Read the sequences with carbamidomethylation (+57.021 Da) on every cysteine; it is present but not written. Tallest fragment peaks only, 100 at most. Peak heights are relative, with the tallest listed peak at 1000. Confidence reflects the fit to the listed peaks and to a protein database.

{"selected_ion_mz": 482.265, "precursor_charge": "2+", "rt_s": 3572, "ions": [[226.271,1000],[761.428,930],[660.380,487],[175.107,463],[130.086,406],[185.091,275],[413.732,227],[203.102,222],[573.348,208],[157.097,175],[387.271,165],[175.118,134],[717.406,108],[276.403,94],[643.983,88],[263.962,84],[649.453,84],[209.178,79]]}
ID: TTTSWLVR (0.99)
Modified residues: none | Molecular formula: C43H70N12O13 | Monoisotopic mass: 962.5185 Da | Share of listed intensity explained: 55% | Bond coverage: 5 of 7 | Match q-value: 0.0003 | Protein's organism: Chlamydomonas reinhardtii | Measured neutral mass: 962.515 Da
Ions assigned:
  175.12 y1 +R
  387.27 y3 +LV
  573.35 y4 +W
  660.38 y5 +S
  761.43 y6 +T
  203.10 b2 +TT
  185.09 b2-H2O
  175.11 a2

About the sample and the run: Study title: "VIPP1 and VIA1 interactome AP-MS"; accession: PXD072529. The study's record names Synechocystis sp. PCC 6803 and Chlamydomonas reinhardtii. Experimental condition: extract: co-immunoprecipitation eluate, in-gel trypsin digest. The peptides result from digestion with trypsin. The experiment used HCD for fragmentation.